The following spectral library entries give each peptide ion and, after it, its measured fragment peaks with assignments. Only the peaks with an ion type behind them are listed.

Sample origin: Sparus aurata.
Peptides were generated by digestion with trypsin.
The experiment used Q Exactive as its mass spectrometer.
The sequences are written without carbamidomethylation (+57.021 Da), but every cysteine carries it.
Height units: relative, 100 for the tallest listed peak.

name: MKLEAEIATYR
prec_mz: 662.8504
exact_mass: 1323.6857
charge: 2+
mz_values: [136.0755,175.1190,260.1424,373.2259,623.3494,752.3932,823.4282,952.4730,1065.5566]
intensity_values: [22.15,19.31,33.35,25.91,18.88,15.58,30.91,74.76,100.00]
assignment: ["Y immonium","y1","b2","b3","y5","y6","y7","y8","y9"]
Estimated probability: 0.99

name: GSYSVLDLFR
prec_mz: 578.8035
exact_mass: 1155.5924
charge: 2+
mz_values: [86.0971,120.0811,136.0759,175.1192,187.1079,290.1128,322.1882,435.2717,663.3836,849.4792]
intensity_values: [51.90,11.80,100.00,12.63,9.08,7.11,7.80,24.90,36.89,27.47]
assignment: ["L/I immonium","F immonium","Y immonium","y1","internal-SV","b3-H2O","y2","y3","y5","y7"]
Estimated probability: 0.99